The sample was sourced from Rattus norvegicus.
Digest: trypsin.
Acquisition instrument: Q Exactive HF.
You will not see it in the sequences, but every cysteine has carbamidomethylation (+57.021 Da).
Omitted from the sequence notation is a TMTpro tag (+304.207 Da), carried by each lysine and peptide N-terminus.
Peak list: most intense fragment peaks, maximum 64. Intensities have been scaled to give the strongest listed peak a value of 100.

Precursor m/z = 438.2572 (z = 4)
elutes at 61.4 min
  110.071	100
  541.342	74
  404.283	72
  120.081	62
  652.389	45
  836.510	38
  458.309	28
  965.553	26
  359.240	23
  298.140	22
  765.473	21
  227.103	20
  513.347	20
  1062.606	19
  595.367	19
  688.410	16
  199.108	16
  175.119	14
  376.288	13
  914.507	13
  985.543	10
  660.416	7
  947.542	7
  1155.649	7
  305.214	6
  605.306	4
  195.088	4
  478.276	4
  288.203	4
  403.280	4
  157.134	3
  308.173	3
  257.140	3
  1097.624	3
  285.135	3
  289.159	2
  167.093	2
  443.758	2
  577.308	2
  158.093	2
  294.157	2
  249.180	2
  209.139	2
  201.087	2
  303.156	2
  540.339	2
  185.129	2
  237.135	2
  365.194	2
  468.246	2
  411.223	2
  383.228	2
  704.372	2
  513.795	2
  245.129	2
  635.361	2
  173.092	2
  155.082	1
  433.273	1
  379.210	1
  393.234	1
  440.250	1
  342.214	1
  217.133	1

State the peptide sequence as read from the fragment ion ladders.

The neutral mass calculated from the precursor m/z 438.2572 and charge 4+ is 1749.000 Da.

y ladder (C-terminus first), start = water + proton (19.018):
y1 175.119: +156.101 = R
y2 288.203: +113.084 = L/I
y3 359.240: +71.037 = A
y4 458.309: +99.069 = V
y5 595.367: +137.058 = H
y6 652.389: +57.022 = G
y7 765.473: +113.084 = L/I
y8 836.510: +71.037 = A
y9 965.553: +129.043 = E
y10 1062.606: +97.053 = P
What remains between the final y ion and the whole peptide (MH+)? 687.40 = unidentified residues

b ladder, read from the N-terminal end, beginning with a proton (1.007):
b1 404.283: +403.276 = V with the terminal +304.21
b2 541.342: +137.059 = H
b3 688.410: +147.068 = F
b5 914.507: +226.097 = a mass that would fit E + P
b6 985.543: +71.036 = A
b8 1155.649: +170.106 = a mass that would fit A + V, or G + L/I

The matched peptide reads VHFPEALGHVALR and has a calculated mass of 1749.001 Da. The steps do not tell L from I, so the letters chosen there are not shown by the ladders.

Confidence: confident, 99%
Labelled peaks:
175.119  y1+
288.203  y2+
359.240  y3+
458.309  y4+
595.367  y5+
652.389  y6+
765.473  y7+
836.510  y8+
965.553  y9+
1062.606  y10+
404.283  b1+
541.342  b2+
688.410  b3+
393.234  b4++
914.507  b5+
985.543  b6+
1155.649  b8+
158.093  y1-NH3+
342.214  y3-NH3+
635.361  y6-NH3+
947.542  y9-H2O+
376.288  a1+
513.347  a2+
660.416  a3+
157.134  int AL-CO
167.093  int GH-CO
173.092  int EA-CO
185.129  int AL
195.088  int GH
199.108  int PE-CO
201.087  int EA
209.139  int HV-CO
217.133  int FP-CO
227.103  int PE
237.135  int HV
245.129  int FP
257.140  int HF-CO
285.135  int HF
294.157  int GHV
298.140  int PEA
308.173  int LGH
365.194  int GHVA
379.210  int ALGH
411.223  int PEAL
468.246  int PEALG
605.306  int PEALGH
110.071  Imm-H
120.081  Imm-F
305.214  cleaved tag